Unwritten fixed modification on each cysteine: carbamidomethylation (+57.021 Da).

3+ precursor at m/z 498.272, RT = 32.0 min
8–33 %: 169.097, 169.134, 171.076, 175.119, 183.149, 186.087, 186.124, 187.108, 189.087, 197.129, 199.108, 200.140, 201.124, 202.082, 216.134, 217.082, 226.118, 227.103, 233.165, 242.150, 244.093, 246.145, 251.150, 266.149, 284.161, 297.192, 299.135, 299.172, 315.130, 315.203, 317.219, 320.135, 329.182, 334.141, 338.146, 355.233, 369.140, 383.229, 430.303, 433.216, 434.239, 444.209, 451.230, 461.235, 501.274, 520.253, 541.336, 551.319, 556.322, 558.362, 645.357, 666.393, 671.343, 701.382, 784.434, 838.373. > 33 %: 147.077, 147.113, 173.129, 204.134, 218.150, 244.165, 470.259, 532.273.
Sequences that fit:
1. TVSKVDAFLANEAK: high
Monoisotopic mass: 1491.7933 Da; Backbone bonds with an ion: 7 of 13; Taxon: Madurella mycetomatis; Precursor neutral mass: 1491.794 Da
Fragment matches: 147.113 (y1), 218.150 (y2), 461.235 (y4), 532.273 (y5), 645.357 (y6), 201.124 (b2), 701.382 (b7), 200.140 (y2-H2O), 329.182 (y3-H2O), 444.209 (y4-NH3), 173.129 (a2), 297.192 (internal VSK-H2O), 299.172 (internal LAN), 315.130 (internal ANE), 315.203 (internal VSK), 334.141 (internal DAF)

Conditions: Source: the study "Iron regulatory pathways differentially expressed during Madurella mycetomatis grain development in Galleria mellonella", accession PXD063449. The sample derives from Madurella mycetomatis. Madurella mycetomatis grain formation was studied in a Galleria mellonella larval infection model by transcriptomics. The sample: strain: MM55; material: mycelia; treatment: iron limitation; time: 7 days; medium: iron-deplete yeast nitrogen base with glucose and glutamine, pH 6.5; extract: SDS lysate, FASP tryptic digest. The digesting enzyme was trypsin. Instrument: Q Exactive (fragmentation by HCD).